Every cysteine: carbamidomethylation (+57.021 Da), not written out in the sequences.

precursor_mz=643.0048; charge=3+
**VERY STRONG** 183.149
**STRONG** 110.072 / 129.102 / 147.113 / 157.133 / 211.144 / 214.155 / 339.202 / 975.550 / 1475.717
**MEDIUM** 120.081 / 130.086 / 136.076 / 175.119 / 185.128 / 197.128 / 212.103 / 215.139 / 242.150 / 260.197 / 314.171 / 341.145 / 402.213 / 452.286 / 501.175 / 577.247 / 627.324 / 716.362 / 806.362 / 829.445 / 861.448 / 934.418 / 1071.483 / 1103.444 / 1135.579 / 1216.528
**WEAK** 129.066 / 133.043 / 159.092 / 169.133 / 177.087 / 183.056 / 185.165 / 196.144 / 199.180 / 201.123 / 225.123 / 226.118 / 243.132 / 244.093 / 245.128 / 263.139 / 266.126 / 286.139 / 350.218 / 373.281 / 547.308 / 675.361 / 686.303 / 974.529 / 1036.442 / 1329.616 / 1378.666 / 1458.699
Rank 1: PIQIPNECPFKDDILK
Confidence: 99%
PTMs: only the fixed ones; Intensity explained: 57%; Observed mass: 1925.993 Da
Identified fragments: imm F 120.081; y1-H2O 129.102; y1-NH3 130.086; imm C(cam) 133.043; y1 147.113; a2 183.149; b2 211.144; int. PN 212.103; int. IQ-CO 214.155; int. IQ 242.150; int. NE 244.093; int. PF 245.128; y2 260.197; b3 339.202; int. PNE 341.145; y3 373.281; b4 452.286; int. PNEC 501.175; int. PFKDDI 716.362; y8 975.550; y9 1135.579; y11 1378.666; y12-NH3 1458.699; y12 1475.717

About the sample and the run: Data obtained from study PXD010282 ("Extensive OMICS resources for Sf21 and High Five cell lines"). Organisms in this study: Spodoptera frugiperda and Trichoplusia ni. The sample: strain: Sf21; material: cells; extract: tryptic peptides, high pH reversed-phase prefractionated; method: MaxQuant Andromeda peak list, HCD FTMS. The protease used was trypsin. Charge deconvolution was applied to those fragments whose charge was readable.